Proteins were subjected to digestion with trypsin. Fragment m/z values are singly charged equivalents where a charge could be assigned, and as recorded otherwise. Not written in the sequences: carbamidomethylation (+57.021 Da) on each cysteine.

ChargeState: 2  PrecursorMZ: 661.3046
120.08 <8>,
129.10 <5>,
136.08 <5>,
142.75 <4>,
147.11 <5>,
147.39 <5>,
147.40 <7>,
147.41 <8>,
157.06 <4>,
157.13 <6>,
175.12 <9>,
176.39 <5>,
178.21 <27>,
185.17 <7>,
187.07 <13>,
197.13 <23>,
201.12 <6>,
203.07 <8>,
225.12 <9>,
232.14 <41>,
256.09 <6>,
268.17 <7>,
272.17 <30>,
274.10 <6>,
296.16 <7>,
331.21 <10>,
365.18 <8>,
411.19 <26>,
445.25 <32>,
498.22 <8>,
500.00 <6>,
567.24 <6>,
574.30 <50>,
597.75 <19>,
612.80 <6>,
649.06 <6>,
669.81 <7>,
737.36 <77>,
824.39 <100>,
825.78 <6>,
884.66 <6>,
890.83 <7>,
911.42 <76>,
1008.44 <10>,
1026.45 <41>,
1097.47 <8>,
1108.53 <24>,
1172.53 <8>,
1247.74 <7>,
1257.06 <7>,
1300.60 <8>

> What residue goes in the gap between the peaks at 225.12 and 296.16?
They sit 71.04 apart, and that matches alanine (A) (residue mass 71.04).

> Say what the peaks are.
136.08 -> Imm-Y | 175.12 -> y1 | 187.07 -> AD internal | 197.13 -> a2 | 203.07 -> DS internal | 225.12 -> b2 | 232.14 -> y2 | 256.09 -> ADS-H2O internal | 268.17 -> a3 | 274.10 -> ADS internal | 296.16 -> b3 | 331.21 -> y3 | 411.19 -> b4 | 445.25 -> y4 | 498.22 -> b5 | 567.24 -> b6-H2O | 574.30 -> y5 | 737.36 -> y6 | 824.39 -> y7 | 911.42 -> y8 | 1008.44 -> y9-H2O | 1026.45 -> y9

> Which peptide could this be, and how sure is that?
{"(-17.03)-QIADSSYENVGR": "99%"}

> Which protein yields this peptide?
Delta-1-pyrroline-5-carboxylate synthase (LOC118276214, A0A9R0EQ60, Spodoptera frugiperda), residues 438 to 449; number of other genes with the same peptide: 2.

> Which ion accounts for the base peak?
Identity of m/z 824.39: y7 - the last 7 residues (SYENVGR), charge 1+.

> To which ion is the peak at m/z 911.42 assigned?
The ion at m/z 911.42 is y8, corresponding to the last 8 residues (SSYENVGR), charge 1+.